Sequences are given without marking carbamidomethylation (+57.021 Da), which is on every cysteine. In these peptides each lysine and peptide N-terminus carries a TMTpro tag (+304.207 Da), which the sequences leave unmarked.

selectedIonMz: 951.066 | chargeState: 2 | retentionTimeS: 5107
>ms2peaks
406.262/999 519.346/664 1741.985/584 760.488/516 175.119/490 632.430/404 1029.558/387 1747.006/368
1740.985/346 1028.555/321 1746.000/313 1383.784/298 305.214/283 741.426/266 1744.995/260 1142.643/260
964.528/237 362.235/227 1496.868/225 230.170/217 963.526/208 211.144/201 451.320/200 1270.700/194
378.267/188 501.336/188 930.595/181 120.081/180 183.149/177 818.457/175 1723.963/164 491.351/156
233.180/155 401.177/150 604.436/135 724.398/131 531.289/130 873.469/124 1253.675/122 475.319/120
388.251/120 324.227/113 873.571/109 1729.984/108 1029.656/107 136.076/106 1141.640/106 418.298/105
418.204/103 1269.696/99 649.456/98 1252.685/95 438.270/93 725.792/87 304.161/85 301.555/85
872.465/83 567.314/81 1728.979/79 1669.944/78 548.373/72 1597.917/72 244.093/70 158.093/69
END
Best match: TLLQIGVMPLLNER
P(correct): 0.99
PTMs: only the fixed ones; Molecular formula: C79[13C]7H150N20[15N]2O23S; Monoisotopic mass: 1900.1140 Da; Matched intensity: 54%; Cleavages seen: 12 of 13; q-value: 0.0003; Taxon: Rattus norvegicus; Order taken from the database: P9-L10
Peak labels: 158.093: y_1-NH3+ | 175.119: y_1+ | 183.149: internal PL-CO | 211.144: internal PL | 244.093: internal NE | 304.161: y_2+ | 305.214: whole tag | 324.227: internal PLL | 378.267: a_1+ | 401.177: y_3-NH3+ | 406.262: b_1+ | 418.204: y_3+ | 438.270: internal PLLN | 491.351: a_2+ | 501.336: b_2-H2O+ | 519.346: b_2+ | 531.289: y_4+ | 567.314: internal PLLNE | 604.436: a_3+ | 632.430: b_3+ | 724.398: y_6-NH3+ | 741.426: y_6+ | 760.488: b_4+ | 872.465: y_7+ | 873.571: b_5+ | 930.595: b_6+ | 1028.555: y_9+ | 1029.558: y_9+ iso1 | 1029.656: b_7+ | 1141.640: y_10+ | 1269.696: y_11+

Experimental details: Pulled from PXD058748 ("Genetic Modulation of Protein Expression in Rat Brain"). Sample origin: Rattus norvegicus. Experimental condition: material: whole brain. Protein digestion was performed with trypsin. Recorded with HCD fragmentation (instrument: Orbitrap Fusion).